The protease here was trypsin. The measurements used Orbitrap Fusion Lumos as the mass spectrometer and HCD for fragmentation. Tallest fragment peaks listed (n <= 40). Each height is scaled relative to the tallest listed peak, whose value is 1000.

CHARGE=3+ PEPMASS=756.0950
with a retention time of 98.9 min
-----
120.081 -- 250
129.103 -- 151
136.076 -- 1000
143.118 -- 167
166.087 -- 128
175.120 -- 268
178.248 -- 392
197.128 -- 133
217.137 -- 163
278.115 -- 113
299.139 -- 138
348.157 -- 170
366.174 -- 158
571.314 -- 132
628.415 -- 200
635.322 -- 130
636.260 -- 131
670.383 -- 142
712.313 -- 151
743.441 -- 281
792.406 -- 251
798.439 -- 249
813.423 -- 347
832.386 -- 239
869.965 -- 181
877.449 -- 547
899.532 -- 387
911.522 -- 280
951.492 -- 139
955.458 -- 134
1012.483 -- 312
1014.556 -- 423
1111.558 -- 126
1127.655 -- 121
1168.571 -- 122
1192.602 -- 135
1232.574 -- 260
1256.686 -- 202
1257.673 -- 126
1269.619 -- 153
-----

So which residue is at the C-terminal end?
Arginine, i.e. R.

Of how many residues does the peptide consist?
20 residues.

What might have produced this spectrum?
KEEIAVQLVEIDGVDQVLIR (99%)

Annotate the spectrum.
y1+ (175.12), b5+ (571.31), y5+ (628.42), b6+ (670.38), y6+ (743.44), b7+ (798.44), y8+ (899.53), b8+ (911.52), y9+ (1014.56), y10+ (1127.66), y11+ (1256.69)

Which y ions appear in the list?
y1, y5, y6, y8, y9, y10 and y11.

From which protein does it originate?
Bifunctional protein PyrR (pyrR, Q2RK44), residues 159 to 178.